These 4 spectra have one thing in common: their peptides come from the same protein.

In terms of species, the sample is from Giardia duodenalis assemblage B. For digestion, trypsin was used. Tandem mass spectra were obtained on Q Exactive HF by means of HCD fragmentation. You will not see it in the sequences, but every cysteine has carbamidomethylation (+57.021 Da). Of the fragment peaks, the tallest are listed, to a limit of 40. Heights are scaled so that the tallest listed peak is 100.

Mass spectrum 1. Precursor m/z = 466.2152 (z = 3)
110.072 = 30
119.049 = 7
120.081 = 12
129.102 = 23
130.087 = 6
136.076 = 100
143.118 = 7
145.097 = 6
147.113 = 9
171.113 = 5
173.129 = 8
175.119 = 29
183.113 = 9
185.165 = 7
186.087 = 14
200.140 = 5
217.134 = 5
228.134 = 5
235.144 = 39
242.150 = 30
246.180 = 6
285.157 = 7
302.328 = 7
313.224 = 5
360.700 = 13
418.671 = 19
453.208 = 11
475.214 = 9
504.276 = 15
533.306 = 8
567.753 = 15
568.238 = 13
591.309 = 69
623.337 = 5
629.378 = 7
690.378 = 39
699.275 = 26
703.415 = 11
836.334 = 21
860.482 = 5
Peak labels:
110.072,imm. H
136.076,imm. Y
143.118,VA-CO internal
171.113,VA internal
175.119,y1
186.087,AN internal
200.140,NL-CO internal
228.134,NL internal
235.144,a2
285.157,VAN internal
418.671,y6++
453.208,y3
475.214,y7++
567.753,y9++
568.238,y4
699.275,y5
836.334,y6
Matches:
- YVANLHMDYDR [almost certain, 99%]
Probably mixed in: AGLVSSLER, charge 2, m/z 466.26; its peaks: b3 242.150, y4 504.276, y5 591.309, y6 690.378, y8 860.482

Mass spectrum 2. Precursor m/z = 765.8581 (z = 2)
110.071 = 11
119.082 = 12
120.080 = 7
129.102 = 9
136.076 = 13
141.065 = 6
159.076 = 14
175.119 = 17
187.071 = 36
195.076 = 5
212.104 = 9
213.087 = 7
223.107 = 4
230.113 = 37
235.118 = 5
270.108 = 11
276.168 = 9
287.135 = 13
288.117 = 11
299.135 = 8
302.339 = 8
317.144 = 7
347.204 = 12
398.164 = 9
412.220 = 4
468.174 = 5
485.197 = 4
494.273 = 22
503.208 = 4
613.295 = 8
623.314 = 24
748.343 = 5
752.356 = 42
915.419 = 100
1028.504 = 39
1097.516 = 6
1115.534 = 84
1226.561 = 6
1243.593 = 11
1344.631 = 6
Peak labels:
120.080,imm. F
136.076,imm. Y
159.076,a2
175.119,y1
187.071,b2
212.104,TQ-H2O internal
230.113,TQ internal
270.108,b3-H2O
276.168,y2
288.117,b3
299.135,TQS-H2O internal
317.144,TQS internal
347.204,y3
398.164,b4-H2O
485.197,b5-H2O
494.273,y4
503.208,b5
613.295,y10-H2O++
623.314,y5
752.356,y6
915.419,y7
1028.504,y8
1097.516,y9-H2O
1115.534,y9
1226.561,y10-NH3
1243.593,y10
1344.631,y11
Matches:
- GETQSLYEEFATR [almost certain, 99%]

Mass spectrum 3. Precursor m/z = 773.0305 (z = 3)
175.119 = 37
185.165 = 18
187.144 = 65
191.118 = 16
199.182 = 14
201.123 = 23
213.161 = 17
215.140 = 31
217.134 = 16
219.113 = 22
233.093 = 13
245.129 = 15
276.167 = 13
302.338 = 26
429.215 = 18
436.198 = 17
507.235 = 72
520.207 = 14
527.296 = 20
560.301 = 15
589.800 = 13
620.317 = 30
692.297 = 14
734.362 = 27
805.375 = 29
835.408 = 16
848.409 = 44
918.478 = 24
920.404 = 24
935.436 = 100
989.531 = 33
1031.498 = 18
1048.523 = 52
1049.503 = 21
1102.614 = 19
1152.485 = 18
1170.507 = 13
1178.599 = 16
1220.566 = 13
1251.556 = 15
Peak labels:
175.119,y1
185.165,VI-CO internal
201.123,IS internal
213.161,VI internal
276.167,y2
436.198,y3
507.235,y4
520.207,b5
620.317,y5
692.297,b7
734.362,y6
805.375,b8
848.409,y7
920.404,b9
935.436,y8
1031.498,y9-NH3
1048.523,y9
1152.485,b11-H2O
1170.507,b11
1251.556,b12-H2O
Matches:
- DPSGYTALDYSVISNNIACTR [almost certain, 99%]

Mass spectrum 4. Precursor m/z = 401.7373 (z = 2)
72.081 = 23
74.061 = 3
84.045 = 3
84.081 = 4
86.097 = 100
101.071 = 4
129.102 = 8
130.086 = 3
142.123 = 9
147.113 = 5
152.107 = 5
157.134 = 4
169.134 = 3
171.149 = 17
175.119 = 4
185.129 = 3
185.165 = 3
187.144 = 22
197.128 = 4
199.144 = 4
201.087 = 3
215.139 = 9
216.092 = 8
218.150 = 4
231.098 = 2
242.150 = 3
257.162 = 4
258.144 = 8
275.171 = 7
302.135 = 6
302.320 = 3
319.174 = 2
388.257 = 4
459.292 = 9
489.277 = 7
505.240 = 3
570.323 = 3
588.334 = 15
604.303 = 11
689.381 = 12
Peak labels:
74.061,imm. T
84.045,imm. E-H2O
84.081,imm. K-NH3
86.097,imm. L/I
101.071,imm. Q
129.102,y1-H2O
130.086,y1-NH3
147.113,y1
157.134,AL-CO internal
185.129,AL internal
187.144,a2
197.128,b2-H2O
201.087,EA internal
215.139,b2
231.098,TE internal
242.150,LQ internal
257.162,y2-H2O
258.144,y2-NH3
275.171,y2
302.135,TEA internal
388.257,y3
459.292,y4
570.323,y5-H2O
588.334,y5
689.381,y6
Matches:
- LTEALQK [almost certain, 99%]

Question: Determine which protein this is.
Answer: Protein 21.1 (QR46_2722, A0A132NT97).

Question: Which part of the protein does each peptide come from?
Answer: DPSGYTALDYSVISNNIACTR (126-146), YVANLHMDYDR (369-379), LTEALQK (469-475), GETQSLYEEFATR (800-812).

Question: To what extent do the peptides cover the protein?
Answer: covered=52; length=1075 residues; coverage=5%